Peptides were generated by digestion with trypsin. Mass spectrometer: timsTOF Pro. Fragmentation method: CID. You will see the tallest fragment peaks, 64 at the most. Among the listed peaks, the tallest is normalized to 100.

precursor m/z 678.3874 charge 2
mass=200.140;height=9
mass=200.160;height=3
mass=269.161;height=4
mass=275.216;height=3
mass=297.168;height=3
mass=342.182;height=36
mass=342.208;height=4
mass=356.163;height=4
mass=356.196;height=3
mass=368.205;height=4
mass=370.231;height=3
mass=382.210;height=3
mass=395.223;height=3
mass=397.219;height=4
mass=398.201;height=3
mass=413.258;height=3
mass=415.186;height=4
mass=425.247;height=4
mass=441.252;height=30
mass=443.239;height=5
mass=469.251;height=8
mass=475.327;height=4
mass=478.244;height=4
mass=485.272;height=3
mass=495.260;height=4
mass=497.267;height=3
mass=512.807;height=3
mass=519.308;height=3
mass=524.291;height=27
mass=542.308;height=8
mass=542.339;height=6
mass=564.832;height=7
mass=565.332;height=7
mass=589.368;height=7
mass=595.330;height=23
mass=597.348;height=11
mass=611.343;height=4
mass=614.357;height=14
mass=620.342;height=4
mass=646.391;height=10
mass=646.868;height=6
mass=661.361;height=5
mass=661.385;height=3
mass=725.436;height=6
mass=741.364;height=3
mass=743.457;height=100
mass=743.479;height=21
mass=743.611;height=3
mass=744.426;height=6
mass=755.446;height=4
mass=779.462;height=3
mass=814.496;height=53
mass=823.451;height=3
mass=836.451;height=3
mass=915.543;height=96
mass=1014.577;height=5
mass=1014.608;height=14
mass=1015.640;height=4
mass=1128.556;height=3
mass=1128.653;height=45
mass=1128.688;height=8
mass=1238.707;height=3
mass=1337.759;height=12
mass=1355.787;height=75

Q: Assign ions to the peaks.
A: 275.22: y2, 475.33: y4, 589.37: y6, 646.39: y7, 743.46: y8, 814.50: y9, 915.54: y10, 1014.61: y11, 1128.65: y12, 564.83: y12(2+), 614.36: y13(2+), 342.18: b3, 441.25: b4, 542.31: b5, 725.44: y8-H2O, 524.29: b5-H2O, 595.33: b6-H2O, 200.14: a2, 413.26: a4, 1355.79: p, 356.16: int PGGGS, 565.33: y12(2+) isotope

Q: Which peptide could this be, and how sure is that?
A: [+57.0215]-AVNVTAPGGGSLKK
How sure: 85%

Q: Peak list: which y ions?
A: y2, y4, y6, y7, y8, y9, y10, y11, y12 and y13.

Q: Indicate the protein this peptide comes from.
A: Cold shock protein 1 (CSP1, O65639), residues 71 to 84; the same sequence is also encoded elsewhere (other genes: 4).